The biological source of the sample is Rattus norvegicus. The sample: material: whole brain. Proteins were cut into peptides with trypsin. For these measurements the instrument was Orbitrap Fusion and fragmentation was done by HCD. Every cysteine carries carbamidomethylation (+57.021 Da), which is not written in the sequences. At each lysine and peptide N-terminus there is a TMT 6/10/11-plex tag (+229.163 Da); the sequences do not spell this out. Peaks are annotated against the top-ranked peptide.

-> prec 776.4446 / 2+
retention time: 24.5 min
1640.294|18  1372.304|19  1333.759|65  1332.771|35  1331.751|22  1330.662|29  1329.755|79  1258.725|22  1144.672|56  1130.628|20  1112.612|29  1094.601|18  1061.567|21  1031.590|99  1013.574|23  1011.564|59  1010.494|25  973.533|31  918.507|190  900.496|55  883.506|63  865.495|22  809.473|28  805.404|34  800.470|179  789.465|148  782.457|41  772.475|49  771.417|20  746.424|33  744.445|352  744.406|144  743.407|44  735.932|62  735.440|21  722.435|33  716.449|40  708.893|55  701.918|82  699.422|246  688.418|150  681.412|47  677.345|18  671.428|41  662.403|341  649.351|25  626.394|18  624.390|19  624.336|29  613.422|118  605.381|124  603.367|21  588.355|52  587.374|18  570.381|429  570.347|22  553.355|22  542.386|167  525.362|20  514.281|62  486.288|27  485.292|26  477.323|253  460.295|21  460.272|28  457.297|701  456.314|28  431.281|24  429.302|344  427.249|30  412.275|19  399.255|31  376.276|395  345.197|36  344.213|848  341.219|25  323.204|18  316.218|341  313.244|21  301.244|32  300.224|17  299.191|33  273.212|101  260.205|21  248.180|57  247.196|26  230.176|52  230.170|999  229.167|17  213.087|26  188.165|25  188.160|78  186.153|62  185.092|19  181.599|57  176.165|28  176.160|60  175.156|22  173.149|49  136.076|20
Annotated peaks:
y1 +K	376.276
y2 +T	477.323
y3 +Q	605.381
b1 +N	344.213
b2 +L	457.297
b3 +I	570.381
b4 +E	699.422
b5 +T	800.470
y2-NH3	460.295
y3-H2O	587.374
y3-NH3	588.355
y4-CH4SO	688.418
y5-CH4SO	789.465
y6-CH4SO	918.507
y7-CH4SO	1031.590
y8-CH4SO	1144.672
b3-NH3	553.355
b4-H2O	681.412
b5-H2O	782.457
b6-CH4SO	883.506
b7-CH4SO	1011.564
b8-CH4SO	1112.612
a1	316.218
a2	429.302
a3	542.386
a4	671.428
a5	772.475
prec-CH4SO^2+	744.445
cleaved tag	230.170
Putative peptide: NLIETM[Oxidation]QTK (secure)
Modified residues: oxidation on M6
Mass error: +0.2 ppm
Bond coverage: 8 of 8
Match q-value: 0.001
Protein: Trifunctional purine biosynthetic protein adenosine-3 (Gart, A6JLG8)
Taxon: Rattus norvegicus
Precursor neutral mass: 1550.875 Da